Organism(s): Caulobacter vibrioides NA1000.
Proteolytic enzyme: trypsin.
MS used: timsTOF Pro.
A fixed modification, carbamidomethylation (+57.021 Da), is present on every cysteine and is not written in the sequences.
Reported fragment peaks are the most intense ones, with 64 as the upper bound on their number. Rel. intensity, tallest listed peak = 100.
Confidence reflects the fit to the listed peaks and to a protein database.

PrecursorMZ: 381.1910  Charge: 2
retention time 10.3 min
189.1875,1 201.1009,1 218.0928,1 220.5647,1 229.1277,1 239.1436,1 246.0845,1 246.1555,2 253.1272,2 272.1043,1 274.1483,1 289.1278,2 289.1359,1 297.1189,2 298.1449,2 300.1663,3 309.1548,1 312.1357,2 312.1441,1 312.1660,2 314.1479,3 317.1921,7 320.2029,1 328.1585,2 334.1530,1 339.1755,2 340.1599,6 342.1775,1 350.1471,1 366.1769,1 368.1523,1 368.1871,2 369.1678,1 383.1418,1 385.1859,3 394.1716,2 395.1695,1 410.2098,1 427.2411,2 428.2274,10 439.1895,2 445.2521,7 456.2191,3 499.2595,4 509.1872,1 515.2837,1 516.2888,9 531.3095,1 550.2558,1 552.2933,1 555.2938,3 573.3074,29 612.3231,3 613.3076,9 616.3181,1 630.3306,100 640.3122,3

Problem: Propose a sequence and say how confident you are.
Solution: MGGAQAAR 99%

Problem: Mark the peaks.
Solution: a3 at 218.0928, y2-NH3 at 229.1277, y2 at 246.1555, y3-NH3 at 300.1663, int. GGAQ at 314.1479, y3 at 317.1921, int. GAQA at 328.1585, int. AQAA at 342.1775, y4-H2O at 427.2411, y4-NH3 at 428.2274, y4 at 445.2521, y5-NH3 at 499.2595, y5 at 516.2888, y6 at 573.3074, y7-NH3 at 613.3076, y7 at 630.3306